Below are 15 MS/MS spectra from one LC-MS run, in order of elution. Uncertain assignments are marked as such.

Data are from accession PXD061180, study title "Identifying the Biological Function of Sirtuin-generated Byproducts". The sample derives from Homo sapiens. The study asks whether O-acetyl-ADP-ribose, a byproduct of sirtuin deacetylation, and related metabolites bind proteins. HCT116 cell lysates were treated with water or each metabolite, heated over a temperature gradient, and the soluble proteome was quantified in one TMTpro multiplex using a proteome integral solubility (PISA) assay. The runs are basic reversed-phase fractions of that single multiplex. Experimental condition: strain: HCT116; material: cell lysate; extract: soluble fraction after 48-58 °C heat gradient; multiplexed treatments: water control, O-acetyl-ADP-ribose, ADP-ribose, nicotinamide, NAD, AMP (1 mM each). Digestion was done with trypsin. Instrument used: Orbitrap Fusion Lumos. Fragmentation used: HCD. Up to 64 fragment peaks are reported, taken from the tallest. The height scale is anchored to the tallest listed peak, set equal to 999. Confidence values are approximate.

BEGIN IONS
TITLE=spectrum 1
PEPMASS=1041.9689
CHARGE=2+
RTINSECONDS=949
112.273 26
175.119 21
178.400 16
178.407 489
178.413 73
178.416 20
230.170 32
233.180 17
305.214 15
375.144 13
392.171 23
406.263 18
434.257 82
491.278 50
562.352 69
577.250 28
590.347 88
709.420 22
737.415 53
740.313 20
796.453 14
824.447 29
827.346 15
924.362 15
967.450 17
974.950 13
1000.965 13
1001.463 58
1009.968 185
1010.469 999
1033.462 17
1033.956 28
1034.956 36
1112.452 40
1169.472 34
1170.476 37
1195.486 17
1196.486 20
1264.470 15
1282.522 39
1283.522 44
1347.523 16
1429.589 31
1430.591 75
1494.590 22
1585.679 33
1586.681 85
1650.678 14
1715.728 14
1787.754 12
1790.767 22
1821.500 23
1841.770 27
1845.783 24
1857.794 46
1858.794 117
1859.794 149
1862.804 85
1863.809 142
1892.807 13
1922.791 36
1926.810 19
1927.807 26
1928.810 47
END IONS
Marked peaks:
175.12  y1
305.21  tag ion
375.14  y3-NH3
392.17  y3
406.26  a1
434.26  b1
491.28  b2
562.35  a3
577.25  y5
590.35  b3
709.42  a4
737.42  b4
740.31  y6
796.45  a5
824.45  b5
827.35  y7
924.36  y8-NH3
1009.97  precursor-CH4SO²⁺
1033.46  precursor-NH3²⁺
1033.96  precursor-NH3²⁺ 13C
1112.45  y10
1195.49  y11-CH4SO
1196.49  y11-CH4SO 13C
1282.52  y12-CH4SO
1283.52  y12-CH4SO 13C
1429.59  y13-CH4SO
1585.68  y15-CH4SO
Possible peptides:
  [TMTpro]-EGVFSM[Oxidation]GNNSYGQC[Carbamidomethyl]GR (90%)
Explained intensity: 26%; Order not shown by the fragments: G7-N9, G12-Q13, C14-G15

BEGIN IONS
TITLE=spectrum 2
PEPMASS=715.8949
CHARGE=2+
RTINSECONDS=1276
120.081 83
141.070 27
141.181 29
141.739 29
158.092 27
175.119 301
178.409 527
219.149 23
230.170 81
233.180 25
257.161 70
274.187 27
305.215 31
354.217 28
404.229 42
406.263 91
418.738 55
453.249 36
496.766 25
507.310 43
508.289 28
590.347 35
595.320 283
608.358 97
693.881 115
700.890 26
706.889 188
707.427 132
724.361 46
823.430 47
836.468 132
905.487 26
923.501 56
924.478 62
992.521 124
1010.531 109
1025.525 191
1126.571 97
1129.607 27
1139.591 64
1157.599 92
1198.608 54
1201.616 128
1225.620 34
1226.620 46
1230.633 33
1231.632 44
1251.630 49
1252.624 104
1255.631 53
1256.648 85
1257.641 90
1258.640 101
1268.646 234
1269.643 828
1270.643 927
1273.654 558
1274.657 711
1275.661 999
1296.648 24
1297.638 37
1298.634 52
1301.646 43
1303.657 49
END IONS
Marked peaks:
120.08  F immonium
158.09  y1-NH3
175.12  y1
257.16  y2-NH3
274.19  y2
305.22  tag ion
404.23  y3-NH3
406.26  b1
507.31  b2
508.29  y4
590.35  b3-H2O
595.32  y5
608.36  b3
706.89  precursor-H2O²⁺
707.43  b4
724.36  y6
823.43  y7
836.47  b5
905.49  b6-H2O
923.50  b6
924.48  y8
992.52  b7-H2O
1010.53  b7
1025.53  y9
1129.61  a8
1139.59  b8-H2O
1157.60  b8
Possible peptides:
  [TMTpro]-TTTVESSFVR (99%)
Explained intensity: 28%; Order not shown by the fragments: none

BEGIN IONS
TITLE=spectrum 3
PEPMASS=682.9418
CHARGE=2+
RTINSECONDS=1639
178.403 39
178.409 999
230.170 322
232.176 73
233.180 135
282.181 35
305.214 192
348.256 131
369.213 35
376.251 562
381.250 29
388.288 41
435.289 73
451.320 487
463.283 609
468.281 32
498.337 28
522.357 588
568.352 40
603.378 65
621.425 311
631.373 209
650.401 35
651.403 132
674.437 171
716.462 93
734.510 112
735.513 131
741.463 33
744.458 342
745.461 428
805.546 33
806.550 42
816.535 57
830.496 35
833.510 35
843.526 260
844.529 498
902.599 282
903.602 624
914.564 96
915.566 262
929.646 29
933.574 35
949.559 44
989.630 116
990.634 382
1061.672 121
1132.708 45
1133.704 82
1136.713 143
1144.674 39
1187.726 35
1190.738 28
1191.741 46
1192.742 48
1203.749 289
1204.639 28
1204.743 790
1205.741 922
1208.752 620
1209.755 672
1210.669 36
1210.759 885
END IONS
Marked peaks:
282.18  internal-PAL
305.21  tag ion
348.26  a1
369.21  internal-SPAL
376.25  b1
381.25  internal-PALV
435.29  a2
451.32  y1
463.28  b2
522.36  y2
603.38  a4
621.43  y3
631.37  b4
716.46  a5
734.51  y4
744.46  b5
805.55  y5
843.53  b6
902.60  y6
914.56  b7
989.63  y7
Possible peptides:
  [TMTpro]-ASPALVAK[TMTpro] (99%)
Explained intensity: 33%; Order not shown by the fragments: none

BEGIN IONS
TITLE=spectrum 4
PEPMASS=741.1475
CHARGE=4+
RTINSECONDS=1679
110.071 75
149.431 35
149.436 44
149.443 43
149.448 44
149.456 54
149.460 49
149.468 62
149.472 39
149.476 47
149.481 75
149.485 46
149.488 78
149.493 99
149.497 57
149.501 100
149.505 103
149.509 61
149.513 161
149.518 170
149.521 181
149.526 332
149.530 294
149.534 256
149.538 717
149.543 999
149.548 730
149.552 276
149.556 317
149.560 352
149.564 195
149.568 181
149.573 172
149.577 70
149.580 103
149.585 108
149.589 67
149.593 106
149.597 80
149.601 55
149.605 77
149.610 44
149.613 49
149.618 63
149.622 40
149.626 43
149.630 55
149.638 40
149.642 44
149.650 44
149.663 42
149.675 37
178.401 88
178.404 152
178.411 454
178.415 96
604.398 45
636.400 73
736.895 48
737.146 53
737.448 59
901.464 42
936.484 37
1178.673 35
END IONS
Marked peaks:
110.07  H immonium
604.40  b3
636.40  y3
736.90  precursor-NH3⁴⁺
737.15  precursor-NH3⁴⁺ 13C
737.45  y4
1178.67  b8
Possible peptides:
  [TMTpro]-TVVAQEFVHQNENVTSHTGQK[TMTpro] (60%)
  none of these (40%)

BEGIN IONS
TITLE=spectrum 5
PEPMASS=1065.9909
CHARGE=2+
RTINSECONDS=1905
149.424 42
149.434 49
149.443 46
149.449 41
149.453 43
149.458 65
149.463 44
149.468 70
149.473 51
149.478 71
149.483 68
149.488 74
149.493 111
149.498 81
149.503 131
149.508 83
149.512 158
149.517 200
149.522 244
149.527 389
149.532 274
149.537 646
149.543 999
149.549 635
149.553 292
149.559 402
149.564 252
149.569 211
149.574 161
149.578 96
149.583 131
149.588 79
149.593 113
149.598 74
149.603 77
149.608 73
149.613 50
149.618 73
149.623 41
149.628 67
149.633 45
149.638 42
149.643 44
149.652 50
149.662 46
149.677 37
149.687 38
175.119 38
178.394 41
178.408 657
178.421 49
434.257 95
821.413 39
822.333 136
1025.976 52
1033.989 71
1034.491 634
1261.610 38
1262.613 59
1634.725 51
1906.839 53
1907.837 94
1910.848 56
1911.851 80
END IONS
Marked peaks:
175.12  y1
434.26  b1
821.41  b4
822.33  y6
1033.99  precursor-CH4SO²⁺
Possible peptides:
  [TMTpro]-ELC[Carbamidomethyl]NM[Oxidation]ILDC[Carbamidomethyl]C[Carbamidomethyl]AQQR (90%)
Explained intensity: 4%; Order not shown by the fragments: L2-N4, M5-D8, C9-Q13

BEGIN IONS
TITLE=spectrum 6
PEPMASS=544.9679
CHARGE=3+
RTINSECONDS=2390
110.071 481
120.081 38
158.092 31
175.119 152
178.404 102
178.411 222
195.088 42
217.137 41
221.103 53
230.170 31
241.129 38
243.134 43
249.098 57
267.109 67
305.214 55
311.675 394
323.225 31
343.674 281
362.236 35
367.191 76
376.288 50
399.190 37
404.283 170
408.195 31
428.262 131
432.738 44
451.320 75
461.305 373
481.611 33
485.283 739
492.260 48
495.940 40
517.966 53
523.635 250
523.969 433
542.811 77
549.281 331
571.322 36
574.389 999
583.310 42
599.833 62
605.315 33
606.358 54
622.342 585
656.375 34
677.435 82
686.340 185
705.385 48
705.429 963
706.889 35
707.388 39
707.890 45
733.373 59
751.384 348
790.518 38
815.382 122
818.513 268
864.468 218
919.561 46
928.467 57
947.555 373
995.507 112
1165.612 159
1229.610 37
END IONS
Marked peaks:
110.07  H immonium
158.09  y1-NH3
175.12  y1
195.09  internal-HG
243.13  internal-LE
249.10  internal-EH-H2O
267.11  internal-EH
305.21  tag ion
311.68  y6-CH4SO²⁺
343.67  y6²⁺
376.29  a1
399.19  y7-H2O²⁺
404.28  b1
408.20  y7²⁺
428.26  y4-CH4SO
461.31  b2
485.28  y5-CH4SO
492.26  y4
523.64  precursor-CH4SO³⁺
523.97  precursor-CH4SO³⁺ 13C
542.81  b7²⁺
549.28  y5
571.32  b8²⁺
574.39  b3
599.83  b9²⁺
622.34  y6-CH4SO
656.38  b10²⁺
677.44  a4
686.34  y6
705.43  b4
751.38  y7-CH4SO
790.52  a5
815.38  y7
818.51  b5
864.47  y8-CH4SO
919.56  a6
928.47  y8
947.56  b6
995.51  y9-CH4SO
1165.61  y11-CH4SO
1229.61  y11
Possible peptides:
  [TMTpro]-VGLMLEHGGLM[Oxidation]R (99%)
Explained intensity: 88%; Order not shown by the fragments: none

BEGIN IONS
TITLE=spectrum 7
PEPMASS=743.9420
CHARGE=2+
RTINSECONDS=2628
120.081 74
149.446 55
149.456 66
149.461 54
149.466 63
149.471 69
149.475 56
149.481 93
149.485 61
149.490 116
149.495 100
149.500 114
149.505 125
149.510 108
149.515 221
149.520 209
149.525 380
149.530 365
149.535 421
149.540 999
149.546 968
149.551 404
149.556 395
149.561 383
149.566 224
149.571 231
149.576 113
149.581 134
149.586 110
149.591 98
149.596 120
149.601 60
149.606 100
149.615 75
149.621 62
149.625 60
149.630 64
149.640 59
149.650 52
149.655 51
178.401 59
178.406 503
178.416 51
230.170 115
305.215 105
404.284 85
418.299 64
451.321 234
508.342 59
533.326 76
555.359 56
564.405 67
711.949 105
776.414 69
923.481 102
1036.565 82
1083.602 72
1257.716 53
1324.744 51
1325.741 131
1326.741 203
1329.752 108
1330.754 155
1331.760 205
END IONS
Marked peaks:
120.08  F immonium
305.22  tag ion
404.28  b1
451.32  y1
533.33  b2
564.41  y2
776.41  b4
923.48  b5
1036.57  b6
1083.60  y6
Possible peptides:
  [TMTpro]-VEENFLK[TMTpro] (90%)
Explained intensity: 9%; Order not shown by the fragments: E3-N4

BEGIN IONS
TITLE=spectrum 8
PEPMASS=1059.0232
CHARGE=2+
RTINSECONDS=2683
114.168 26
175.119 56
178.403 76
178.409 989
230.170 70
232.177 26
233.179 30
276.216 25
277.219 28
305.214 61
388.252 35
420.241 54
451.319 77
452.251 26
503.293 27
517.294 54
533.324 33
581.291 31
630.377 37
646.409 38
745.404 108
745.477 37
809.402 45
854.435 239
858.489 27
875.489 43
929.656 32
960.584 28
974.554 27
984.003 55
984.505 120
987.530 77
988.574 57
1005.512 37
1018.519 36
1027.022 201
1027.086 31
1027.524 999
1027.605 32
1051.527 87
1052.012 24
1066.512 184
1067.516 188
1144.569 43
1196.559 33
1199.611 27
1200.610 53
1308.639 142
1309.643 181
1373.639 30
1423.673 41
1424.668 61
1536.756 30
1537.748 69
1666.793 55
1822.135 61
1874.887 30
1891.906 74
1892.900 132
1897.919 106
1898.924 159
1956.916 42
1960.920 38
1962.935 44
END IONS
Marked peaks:
175.12  y1
305.21  tag ion
452.25  b1
503.29  y5
517.29  b2-CH4SO
581.29  b2
630.38  b3-CH4SO
745.40  b4-CH4SO
809.40  b4
854.44  y8
858.49  b5-CH4SO
987.53  b6-CH4SO
1027.02  precursor-CH4SO²⁺
1051.53  b6
1066.51  y10
1067.52  y10 13C
1199.61  b8-CH4SO
1308.64  y12
1309.64  y12 13C
1423.67  y13
1424.67  y13 13C
1536.76  y14
Possible peptides:
  [TMTpro]-M[Oxidation]ELDLEPDTSYGGTLR (99%)
Explained intensity: 32%; Order not shown by the fragments: L5-E6, P7-D8, T9-Y11, G12-L15

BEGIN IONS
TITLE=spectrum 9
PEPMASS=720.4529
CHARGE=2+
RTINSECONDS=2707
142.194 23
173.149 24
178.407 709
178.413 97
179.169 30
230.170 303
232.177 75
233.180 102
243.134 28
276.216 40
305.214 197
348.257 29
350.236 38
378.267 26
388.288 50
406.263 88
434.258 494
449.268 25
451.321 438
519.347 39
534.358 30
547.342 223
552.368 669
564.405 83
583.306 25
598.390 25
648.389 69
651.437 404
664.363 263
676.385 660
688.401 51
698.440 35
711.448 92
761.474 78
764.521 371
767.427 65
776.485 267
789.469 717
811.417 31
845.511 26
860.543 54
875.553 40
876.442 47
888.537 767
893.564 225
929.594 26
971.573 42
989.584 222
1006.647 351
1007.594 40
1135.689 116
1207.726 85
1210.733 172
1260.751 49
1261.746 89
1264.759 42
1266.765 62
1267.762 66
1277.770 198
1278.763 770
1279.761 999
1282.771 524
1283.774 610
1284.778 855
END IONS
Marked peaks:
243.13  internal-LE
305.21  tag ion
406.26  a1
434.26  b1
451.32  y1
519.35  a2
534.36  y2-H2O
547.34  b2
552.37  y2
648.39  a3
651.44  y3
676.39  b3
711.45  precursor-H2O²⁺
761.47  a4
764.52  y4
789.47  b4
860.54  a5
875.55  y5-H2O
888.54  b5
893.56  y5
971.57  b6-H2O
989.58  b6
1006.65  y6
Possible peptides:
  [TMTpro]-ELELVTK[TMTpro] (99%)
Explained intensity: 47%; Order not shown by the fragments: none

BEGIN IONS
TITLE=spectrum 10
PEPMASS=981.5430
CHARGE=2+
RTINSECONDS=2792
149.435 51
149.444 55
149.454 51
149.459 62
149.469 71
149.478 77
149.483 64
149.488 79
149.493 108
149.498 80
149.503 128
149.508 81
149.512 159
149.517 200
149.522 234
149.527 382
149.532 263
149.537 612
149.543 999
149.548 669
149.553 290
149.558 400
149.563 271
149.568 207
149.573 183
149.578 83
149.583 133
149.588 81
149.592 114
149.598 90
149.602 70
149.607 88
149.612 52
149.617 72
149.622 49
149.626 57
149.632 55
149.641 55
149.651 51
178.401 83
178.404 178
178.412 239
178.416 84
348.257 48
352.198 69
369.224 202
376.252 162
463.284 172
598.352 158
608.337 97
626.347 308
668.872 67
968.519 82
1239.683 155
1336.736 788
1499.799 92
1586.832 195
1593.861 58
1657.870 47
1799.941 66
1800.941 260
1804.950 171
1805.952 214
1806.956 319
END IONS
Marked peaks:
348.26  a1
352.20  y3-NH3
369.22  y3
376.25  b1
463.28  b2
598.35  a3
608.34  b3-H2O
626.35  b3
668.87  y12²⁺
1239.68  y11
1336.74  y12
1499.80  y13
1586.83  y14
1593.86  b12
Possible peptides:
  [TMTpro]-ASYPPFATQQVVPPR (90%)
Explained intensity: 23%; Order not shown by the fragments: P5-V12, P13-R15

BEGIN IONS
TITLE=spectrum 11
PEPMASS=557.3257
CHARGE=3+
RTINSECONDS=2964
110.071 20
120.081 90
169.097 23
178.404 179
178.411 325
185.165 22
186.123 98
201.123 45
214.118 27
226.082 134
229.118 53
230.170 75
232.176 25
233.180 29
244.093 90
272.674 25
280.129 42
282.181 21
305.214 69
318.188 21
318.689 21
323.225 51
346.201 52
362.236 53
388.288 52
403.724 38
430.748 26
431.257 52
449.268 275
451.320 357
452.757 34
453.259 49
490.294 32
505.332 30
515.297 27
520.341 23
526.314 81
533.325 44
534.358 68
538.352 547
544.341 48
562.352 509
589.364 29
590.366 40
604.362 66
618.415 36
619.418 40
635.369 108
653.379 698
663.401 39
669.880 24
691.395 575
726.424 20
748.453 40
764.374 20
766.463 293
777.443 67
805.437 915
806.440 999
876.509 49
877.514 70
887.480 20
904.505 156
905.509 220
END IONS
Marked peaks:
186.12  internal-NV-CO
201.12  internal-SL
214.12  internal-NV
226.08  internal-EN-H2O
229.12  internal-LD
244.09  internal-EN
305.21  tag ion
318.19  y3-H2O²⁺
362.24  b1
431.26  b2-H2O
449.27  b2
451.32  y1
490.29  y6²⁺
520.34  y2-H2O
534.36  a3
538.35  y2
544.34  b3-H2O
562.35  b3
635.37  y3-H2O
653.38  y3
663.40  a4
691.40  b4
748.45  y4-H2O
766.46  y4
777.44  a5
805.44  b5
876.51  a6
887.48  b6-NH3
904.51  b6
Possible peptides:
  [TMTpro]-GSLENVLDSK[TMTpro] (99%)
Explained intensity: 65%; Order not shown by the fragments: none

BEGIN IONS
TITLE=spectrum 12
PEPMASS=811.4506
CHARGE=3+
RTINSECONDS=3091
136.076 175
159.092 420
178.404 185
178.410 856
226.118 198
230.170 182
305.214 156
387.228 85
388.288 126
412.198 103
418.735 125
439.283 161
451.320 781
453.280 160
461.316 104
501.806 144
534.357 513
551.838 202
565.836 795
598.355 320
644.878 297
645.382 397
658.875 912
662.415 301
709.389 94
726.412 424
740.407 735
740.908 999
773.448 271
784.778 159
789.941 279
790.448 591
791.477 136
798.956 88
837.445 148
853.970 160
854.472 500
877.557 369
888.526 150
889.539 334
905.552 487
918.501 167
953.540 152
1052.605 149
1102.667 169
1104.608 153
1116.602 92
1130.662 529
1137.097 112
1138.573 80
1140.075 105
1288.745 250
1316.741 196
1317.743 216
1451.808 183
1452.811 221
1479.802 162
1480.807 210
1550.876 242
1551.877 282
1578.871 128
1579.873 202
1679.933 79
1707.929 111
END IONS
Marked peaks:
136.08  Y immonium
159.09  W immonium
226.12  internal-PQ
305.21  tag ion
412.20  internal-PQW
451.32  y1
453.28  b5²⁺
461.32  b1
501.81  b6²⁺
534.36  y2-CH4SO
565.84  b7²⁺
598.36  y2
658.88  b8²⁺
662.42  y3-CH4SO
709.39  y3-NH3
726.41  y3
740.41  b9²⁺
740.91  b9²⁺ 13C
789.94  b10²⁺
837.45  y4-NH3
853.97  b11²⁺
854.47  y4
877.56  a5
888.53  b5-NH3
889.54  y5-CH4SO
905.55  b5
953.54  y5
1052.61  y6-CH4SO
1102.67  a7
1116.60  y6
1130.66  b7
1288.75  a8
1316.74  b8
1317.74  b8 13C
1451.81  a9
1452.81  a9 13C
1479.80  b9
1480.81  b9 13C
1550.88  a10
1551.88  a10 13C
1578.87  b10
1579.87  b10 13C
Possible peptides:
  [TMTpro]-RPTFVPQWYVQQM[Oxidation]K[TMTpro] (99%)
Explained intensity: 74%; Order not shown by the fragments: P2-V5

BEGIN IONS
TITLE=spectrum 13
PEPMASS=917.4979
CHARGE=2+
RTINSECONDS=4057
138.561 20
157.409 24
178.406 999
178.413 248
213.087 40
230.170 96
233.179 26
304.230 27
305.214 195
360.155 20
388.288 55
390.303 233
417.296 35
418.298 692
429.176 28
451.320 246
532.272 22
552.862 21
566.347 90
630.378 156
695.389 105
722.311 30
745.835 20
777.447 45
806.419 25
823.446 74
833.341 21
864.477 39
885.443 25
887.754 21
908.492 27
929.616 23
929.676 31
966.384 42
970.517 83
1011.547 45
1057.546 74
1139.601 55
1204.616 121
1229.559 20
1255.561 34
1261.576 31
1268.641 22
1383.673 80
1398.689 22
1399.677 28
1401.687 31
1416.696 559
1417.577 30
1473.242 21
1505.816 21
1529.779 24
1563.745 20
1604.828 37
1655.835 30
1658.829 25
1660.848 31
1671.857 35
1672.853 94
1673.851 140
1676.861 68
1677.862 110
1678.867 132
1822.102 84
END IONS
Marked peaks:
213.09  internal-PD
305.21  tag ion
360.16  internal-PDF
390.30  a1
418.30  b1
451.32  y1
566.35  y2
630.38  b3
695.39  y3
722.31  internal-PDFSFQ
777.45  b4
806.42  y4-NH3
823.45  y4
864.48  b5
908.49  precursor-H2O²⁺
970.52  y5
1011.55  b6
1057.55  y6
1139.60  b7
1204.62  y7
1268.64  b8
1383.67  b9
1398.69  y9-H2O
1399.68  y9-NH3
1416.70  y9
Possible peptides:
  [TMTpro]-LPDFSFQEDK[TMTpro] (99%)
Explained intensity: 53%; Order not shown by the fragments: P2-D3

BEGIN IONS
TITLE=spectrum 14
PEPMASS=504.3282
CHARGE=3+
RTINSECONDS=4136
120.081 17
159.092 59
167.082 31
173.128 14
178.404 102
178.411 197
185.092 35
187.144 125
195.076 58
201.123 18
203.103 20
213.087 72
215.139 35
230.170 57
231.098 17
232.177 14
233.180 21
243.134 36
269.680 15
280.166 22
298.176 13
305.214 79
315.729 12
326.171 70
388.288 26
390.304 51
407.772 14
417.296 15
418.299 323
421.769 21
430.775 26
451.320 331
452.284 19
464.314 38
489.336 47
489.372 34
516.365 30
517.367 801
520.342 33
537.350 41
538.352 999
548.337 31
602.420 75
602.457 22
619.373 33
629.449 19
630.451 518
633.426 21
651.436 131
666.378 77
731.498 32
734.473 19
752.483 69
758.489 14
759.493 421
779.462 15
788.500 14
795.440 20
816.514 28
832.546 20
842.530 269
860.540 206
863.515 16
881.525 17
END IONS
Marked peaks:
173.13  internal-LS-CO
187.14  internal-TL-CO
201.12  internal-LS
203.10  internal-ET-CO
213.09  internal-ET-H2O
215.14  internal-TL
231.10  internal-ET
243.13  internal-LE
269.68  y2²⁺
305.21  tag ion
390.30  a1
418.30  b1
451.32  y1
489.37  a2
517.37  b2
520.34  y2-H2O
538.35  y2
602.46  a3
630.45  b3
633.43  y3-H2O
651.44  y3
731.50  a4
734.47  y4-H2O
752.48  y4
759.49  b4
832.55  a5
842.53  b5-H2O
860.54  b5
863.52  y5-H2O
881.53  y5
Possible peptides:
  [TMTpro]-LVLETLSK[TMTpro] (99%)
Explained intensity: 78%; Order not shown by the fragments: none

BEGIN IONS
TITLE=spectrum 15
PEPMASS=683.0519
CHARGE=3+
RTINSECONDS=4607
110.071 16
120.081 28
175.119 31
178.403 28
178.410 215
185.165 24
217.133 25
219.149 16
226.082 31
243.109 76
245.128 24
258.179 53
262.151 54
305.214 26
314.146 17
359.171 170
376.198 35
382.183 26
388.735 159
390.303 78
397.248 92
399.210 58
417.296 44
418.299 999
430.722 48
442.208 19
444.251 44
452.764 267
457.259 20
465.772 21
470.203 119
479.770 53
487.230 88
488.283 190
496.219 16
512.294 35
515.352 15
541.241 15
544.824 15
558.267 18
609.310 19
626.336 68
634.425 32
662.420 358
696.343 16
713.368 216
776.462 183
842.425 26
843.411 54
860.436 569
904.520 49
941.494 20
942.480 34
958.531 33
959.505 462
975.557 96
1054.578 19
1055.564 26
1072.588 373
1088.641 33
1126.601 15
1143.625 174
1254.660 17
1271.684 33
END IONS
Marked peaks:
110.07  H immonium
120.08  F immonium
175.12  y1
217.13  internal-PF-CO
243.11  internal-NQ
245.13  internal-PF
262.15  y2
305.21  tag ion
314.15  internal-NQA
359.17  internal-PFN
382.18  y3-NH3
390.30  a1
399.21  y3
418.30  b1
430.72  y7²⁺
487.23  internal-PFNQ
512.29  y4
515.35  b2
558.27  internal-PFNQA
609.31  y5-NH3
626.34  y5
634.43  a3
662.42  b3
696.34  y6-NH3
713.37  y6
776.46  b4
842.43  y7-H2O
843.41  y7-NH3
860.44  y7
904.52  b5
941.49  y8-H2O
942.48  y8-NH3
958.53  b6-NH3
959.51  y8
975.56  b6
1054.58  y9-H2O
1055.56  y9-NH3
1072.59  y9
1088.64  b7
1126.60  y10-NH3
1143.63  y10
1254.66  y11-NH3
1271.68  y11
Possible peptides:
  [TMTpro]-IPFNQALVFSNLHSR (99%)
Explained intensity: 76%; Order not shown by the fragments: none